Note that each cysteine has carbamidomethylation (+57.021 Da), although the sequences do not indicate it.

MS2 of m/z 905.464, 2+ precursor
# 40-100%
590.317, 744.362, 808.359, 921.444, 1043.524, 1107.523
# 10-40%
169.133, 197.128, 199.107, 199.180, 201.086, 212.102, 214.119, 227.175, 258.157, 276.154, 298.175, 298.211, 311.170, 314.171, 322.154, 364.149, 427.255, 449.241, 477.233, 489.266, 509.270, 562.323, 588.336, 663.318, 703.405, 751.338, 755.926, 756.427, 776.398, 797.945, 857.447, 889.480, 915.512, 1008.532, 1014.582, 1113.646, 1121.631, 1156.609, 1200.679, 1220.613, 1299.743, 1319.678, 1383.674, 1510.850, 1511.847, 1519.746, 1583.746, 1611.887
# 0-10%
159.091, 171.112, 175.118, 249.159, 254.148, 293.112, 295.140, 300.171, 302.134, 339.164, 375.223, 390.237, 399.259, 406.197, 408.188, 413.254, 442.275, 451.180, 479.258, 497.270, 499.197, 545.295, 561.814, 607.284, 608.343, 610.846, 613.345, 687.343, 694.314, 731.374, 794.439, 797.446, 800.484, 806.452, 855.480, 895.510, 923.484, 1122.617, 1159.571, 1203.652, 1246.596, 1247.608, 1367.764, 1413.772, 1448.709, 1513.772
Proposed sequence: IIAEYIWIGGSGIDM(ox)R
Confidence: confident, 98%
Could also be: none
Mods: oxidation on M15
Elemental formula: C82H128N20O24S
Calculated mass: 1808.9131 Da
Intensity explained: 56%
Cleavages seen: 12 of 15
Precursor neutral mass: 1808.913 Da
Stretches of unproven order: G12-D14
Peak assignments: W immonium 159.091 | y1 175.118 | a2 199.180 | b2 227.175 | y2-CH4SO 258.157 | b3 298.211 | IAE internal 314.171 | y2 322.154 | AEY internal 364.149 | a4 399.259 | EYI internal 406.197 | IWI internal 413.254 | b4 427.255 | IAEY internal 477.233 | a5 562.323 | b5 590.317 | y5 607.284 | y7-CH4SO 687.343 | y6 694.314 | b6 703.405 | y8-CH4SO 744.362 | y7 751.338 | y8 808.359 | y9-CH4SO 857.447 | b7 889.480 | y9 921.444 | y10-CH4SO 1043.524 | y10 1107.523 | y11-CH4SO 1156.609 | y11 1220.613 | y12-CH4SO 1319.678 | y12 1383.674 | y13-CH4SO 1448.709 | y14-CH4SO 1519.746 | y14 1583.746
Likely also present: VPTPNVSVVDLVVNVEK (2+, m/z 904.51): b2 197.128 | y2 276.154 | b3 298.175 | y3 375.223 | y4 489.266 | b5 509.270 | y5 588.336 | b6 608.343 | b8 794.439 | y7 800.484 | y8 915.512 | b10 1008.532 | y9 1014.582 | y10 1113.646 | y11 1200.679 | y12 1299.743 | y14 1510.850 | y15 1611.887

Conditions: Sample from Nicotiana benthamiana. The sample: material: leaf; treatment: biotin labelling; time: 30 min; extract: streptavidin enrichment of biotinylated proteins. The protein sample was treated with trypsin for digestion. Note that the data were acquired on Q Exactive with HCD fragmentation.